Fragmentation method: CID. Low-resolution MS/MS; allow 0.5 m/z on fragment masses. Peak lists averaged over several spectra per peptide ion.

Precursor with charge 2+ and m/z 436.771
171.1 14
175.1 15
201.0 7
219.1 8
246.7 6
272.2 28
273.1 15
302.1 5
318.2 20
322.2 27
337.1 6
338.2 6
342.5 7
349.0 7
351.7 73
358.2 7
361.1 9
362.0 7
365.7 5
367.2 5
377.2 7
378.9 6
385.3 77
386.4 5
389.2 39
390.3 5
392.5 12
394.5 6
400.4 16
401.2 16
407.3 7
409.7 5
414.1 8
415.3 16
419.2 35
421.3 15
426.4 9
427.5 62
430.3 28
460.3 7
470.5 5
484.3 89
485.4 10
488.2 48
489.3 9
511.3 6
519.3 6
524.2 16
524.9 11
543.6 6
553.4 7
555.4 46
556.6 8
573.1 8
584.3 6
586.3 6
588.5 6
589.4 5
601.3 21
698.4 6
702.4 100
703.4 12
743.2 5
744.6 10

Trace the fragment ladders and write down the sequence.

The neutral mass is 871.527 Da for the 2+ precursor at m/z 436.771.

With water plus a proton (19.018) as the starting point, the y ladder from the C-terminus reads:
y1 175.1: +156.1 = R
y2 272.2: +97.1 = P
y3 385.3: +113.1 = L/I
y4 484.3: +99.0 = V
y5 555.4: +71.1 = A
y6 702.4: +147.0 = F
Last y ion to MH+: 170.1 = possibly A + V, or G + L/I

Starting from a proton (1.007), the b series reads from the N-terminus:
b2 171.1: +170.1 = possibly A + V, or G + L/I
b3 318.2: +147.1 = F
b4 389.2: +71.0 = A
b5 488.2: +99.0 = V
b6 601.3: +113.1 = L/I
b7 698.4: +97.1 = P
(MH+ - H2O) less the final b ion: 156.1 = R

These steps get as far as <gap 170.1>FAVLPR, leaving the gaps open. L stands for leucine or isoleucine, which have the same mass.

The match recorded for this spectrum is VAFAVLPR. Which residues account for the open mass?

- VA: calculated 170.106, observed 170.1
Whole peptide: calculated 871.528 Da, measured 871.527.

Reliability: 99%
Assigned peaks: 175.1: y1; 272.2: y2; 385.3: y3; 484.3: y4; 555.4: y5; 702.4: y6; 351.7: y6^2; 171.1: b2; 318.2: b3; 389.2: b4; 488.2: b5; 601.3: b6; 698.4: b7; 367.2: y3-H2O; 460.3: a5; 427.5: p-H2O^2; 386.4: y3+i; 390.3: b4+i; 485.4: y4+i; 489.3: b5+i; 556.6: y5+i; 703.4: y6+i